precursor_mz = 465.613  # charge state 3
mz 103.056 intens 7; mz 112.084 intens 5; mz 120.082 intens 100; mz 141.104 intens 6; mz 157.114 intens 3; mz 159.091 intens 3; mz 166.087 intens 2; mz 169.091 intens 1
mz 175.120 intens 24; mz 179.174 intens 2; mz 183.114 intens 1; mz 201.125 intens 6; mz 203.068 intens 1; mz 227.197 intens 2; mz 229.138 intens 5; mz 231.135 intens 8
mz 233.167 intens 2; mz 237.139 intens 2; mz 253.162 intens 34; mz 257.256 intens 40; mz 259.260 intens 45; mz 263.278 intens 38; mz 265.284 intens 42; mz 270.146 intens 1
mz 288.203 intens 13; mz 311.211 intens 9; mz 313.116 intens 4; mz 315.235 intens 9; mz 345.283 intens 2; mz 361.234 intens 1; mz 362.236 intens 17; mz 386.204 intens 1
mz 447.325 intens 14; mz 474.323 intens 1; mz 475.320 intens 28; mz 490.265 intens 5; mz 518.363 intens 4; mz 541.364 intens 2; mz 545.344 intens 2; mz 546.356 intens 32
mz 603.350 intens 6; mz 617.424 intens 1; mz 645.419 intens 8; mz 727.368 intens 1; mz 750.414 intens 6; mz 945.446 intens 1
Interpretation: [TMTpro]-GLAVFISDIR [very high, 99%]
Elemental formula: C58[13C]7H108N14[15N]2O17; Calculated monoisotopic mass: 1393.8254 Da; Explained intensity: 49%; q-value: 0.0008; Precursor neutral mass: 1393.817 Da; Order not shown by the fragments: S7-D8
Identified fragments: 120.082 imm F | 175.120 y(1) | 183.114 int IS-H2O | 201.125 int IS | 203.068 int SD | 288.203 y(2) | 362.236 b(1) | 386.204 y(3)-NH3 | 447.325 a(2) | 475.320 b(2) | 490.265 y(4) | 518.363 a(3) | 546.356 b(3) | 603.350 y(5) | 645.419 b(4) | 750.414 y(6)

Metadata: The sample comes from Cricetulus griseus. The sample: run type: fraction series; strain: CHO-K1 GS; material: cells; extract: tryptic peptides, high pH reversed-phase fraction; fraction: fraction 4. enzyme=trypsin. Instrument: timsTOF Pro.